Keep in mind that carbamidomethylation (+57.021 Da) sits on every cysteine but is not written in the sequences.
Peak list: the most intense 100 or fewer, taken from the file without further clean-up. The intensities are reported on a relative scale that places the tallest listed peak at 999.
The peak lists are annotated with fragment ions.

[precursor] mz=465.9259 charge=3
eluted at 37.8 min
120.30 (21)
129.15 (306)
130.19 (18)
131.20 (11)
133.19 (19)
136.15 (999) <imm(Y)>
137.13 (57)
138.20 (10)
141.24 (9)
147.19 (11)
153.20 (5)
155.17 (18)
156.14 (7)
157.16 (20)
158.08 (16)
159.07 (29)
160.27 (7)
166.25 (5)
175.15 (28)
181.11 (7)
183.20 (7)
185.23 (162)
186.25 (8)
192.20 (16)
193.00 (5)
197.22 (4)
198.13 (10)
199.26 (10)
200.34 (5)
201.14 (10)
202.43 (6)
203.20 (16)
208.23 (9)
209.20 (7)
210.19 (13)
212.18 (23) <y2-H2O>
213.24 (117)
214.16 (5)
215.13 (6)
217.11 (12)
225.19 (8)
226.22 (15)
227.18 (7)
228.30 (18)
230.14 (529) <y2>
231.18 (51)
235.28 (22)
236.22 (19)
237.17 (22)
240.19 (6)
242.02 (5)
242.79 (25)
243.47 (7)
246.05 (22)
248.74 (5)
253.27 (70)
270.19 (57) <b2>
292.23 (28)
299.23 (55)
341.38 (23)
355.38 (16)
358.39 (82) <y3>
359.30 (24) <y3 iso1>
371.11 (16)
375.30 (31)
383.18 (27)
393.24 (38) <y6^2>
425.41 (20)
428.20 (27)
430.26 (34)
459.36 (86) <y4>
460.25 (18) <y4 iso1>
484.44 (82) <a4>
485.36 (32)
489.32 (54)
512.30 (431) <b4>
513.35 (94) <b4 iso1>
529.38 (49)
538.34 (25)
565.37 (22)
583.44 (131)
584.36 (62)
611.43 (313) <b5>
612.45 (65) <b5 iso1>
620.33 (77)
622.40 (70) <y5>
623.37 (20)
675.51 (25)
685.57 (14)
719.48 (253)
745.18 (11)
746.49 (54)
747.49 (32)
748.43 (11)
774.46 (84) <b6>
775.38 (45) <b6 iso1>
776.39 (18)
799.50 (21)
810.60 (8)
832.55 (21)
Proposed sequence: LRLEVYYTKPN, probability 0.99
PTMs: none | Monoisotopic mass: 1394.7558 Da | Precursor mass error: +0.1 ppm | Share of listed intensity explained: 54% | Bonds covered: 7 of 10 | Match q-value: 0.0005 | From protein: Putative lipoprotein (NU08_3004, A0A444VWZ1) | Position in protein: 540-550

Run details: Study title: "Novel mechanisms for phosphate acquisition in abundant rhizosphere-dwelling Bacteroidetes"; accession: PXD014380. Derived from Flavobacterium sp. 316. Sample conditions: strain: DSM2064 (UW101); treatment: phosphate replete; dose: 1.4 mM KH2PO4; medium: Minimal A medium with glucose. Proteins were digested with trypsin. Recorded on Orbitrap Fusion ETD. The fragment scans are low resolution (about ±0.5 m/z).